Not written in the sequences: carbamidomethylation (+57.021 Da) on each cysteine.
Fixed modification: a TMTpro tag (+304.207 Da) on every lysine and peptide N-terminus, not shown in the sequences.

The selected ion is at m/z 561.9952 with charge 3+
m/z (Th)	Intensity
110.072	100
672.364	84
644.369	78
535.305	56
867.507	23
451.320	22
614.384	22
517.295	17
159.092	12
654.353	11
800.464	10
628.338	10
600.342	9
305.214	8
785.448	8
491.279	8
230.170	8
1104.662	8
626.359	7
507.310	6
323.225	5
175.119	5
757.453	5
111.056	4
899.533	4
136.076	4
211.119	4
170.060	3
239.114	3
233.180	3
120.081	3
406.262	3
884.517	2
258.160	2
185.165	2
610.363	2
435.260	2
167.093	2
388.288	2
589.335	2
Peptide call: ETHIVWYK (0.98)
Molecular formula: C68[13C]14H124N14[15N]4O19 | Intensity explained: 80% | Bond coverage: 6 of 7 | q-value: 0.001 | Precursor neutral mass: 1682.964 Da
Annotation: imm. H at 110.07; imm. Y at 136.08; imm. W at 159.09; internal-TH-CO at 211.12; internal-TH at 239.11; cleaved tag at 305.21; a1 at 406.26; y1 at 451.32; a2 at 507.31; b2-H2O at 517.30; b2 at 535.31; y2 at 614.38; a3 at 644.37; b3-H2O at 654.35; b3 at 672.36; a4 at 757.45; b4 at 785.45; y3 at 800.46; b5 at 884.52; y4 at 899.53

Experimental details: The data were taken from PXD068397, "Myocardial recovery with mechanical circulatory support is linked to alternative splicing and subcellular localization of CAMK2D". The sample was obtained from Homo sapiens. Protein digestion was performed with trypsin. Measurements were performed with Q Exactive HF-X as the instrument. Processing: isotope clusters collapsed and converted to charge 1; other peaks left as measured.